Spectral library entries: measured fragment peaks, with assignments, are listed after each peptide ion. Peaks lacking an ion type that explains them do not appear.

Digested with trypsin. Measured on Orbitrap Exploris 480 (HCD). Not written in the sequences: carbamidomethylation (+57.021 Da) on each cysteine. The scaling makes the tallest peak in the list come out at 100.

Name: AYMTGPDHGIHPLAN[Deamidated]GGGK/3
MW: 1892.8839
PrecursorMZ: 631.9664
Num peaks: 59
110.0711 16 imm(H)
129.1018 10 y1-H2O
130.0861 4 y1-NH3
136.0753 66 imm(Y)
147.1123 5 y1
183.1490 7 int PL-CO
186.1240 2 y2-H2O
204.1337 6 y2
205.1002 6 int MT-CO
207.1123 100 a2
211.1435 3 int PL
213.0866 2 int PD
215.0842 2 int MT-H2O
233.0953 9 int MT
235.1072 60 b2
261.1553 6 y3
267.1158 8 int YM-CO
270.1082 2 int GPD
295.1107 3 int YM
308.1712 4 int HGI
318.1765 38 y4
357.6917 21 y8++
366.1471 6 b3
371.1558 4 int TGPD
397.2081 3 int PLAN[Deamidated]
407.1658 5 int GPDH
416.1758 2 y5-NH3
426.2209 3 y9++
433.2030 32 y5
445.2296 4 int HGIH
467.1948 2 b4
504.2405 29 y6
506.2024 2 b5-H2O
510.2535 8 y16+++
510.5871 8 y16+++ M+1
511.2747 2 y11++
520.2508 3 int PDHGI
553.9349 7 y17+++
579.8035 21 y12++
608.2877 3 y18+++
617.3241 8 y7
637.3162 2 y13++
657.3122 3 int PDHGIH
676.8391 3 y14-H2O++
685.8437 17 y14++
705.3461 6 y15-H2O++
714.3723 66 y8
755.8719 8 y16-H2O++
764.8771 43 y16++
821.3932 8 y17-H2O++
830.3970 23 y17++
851.4348 13 y9
930.3742 2 b9
964.5115 2 y10
1021.5400 11 y11
1043.4648 4 b10
1158.5970 5 y12
1180.5229 3 b11
1181.5206 4 b11 M+1
Estimated confidence: 0.99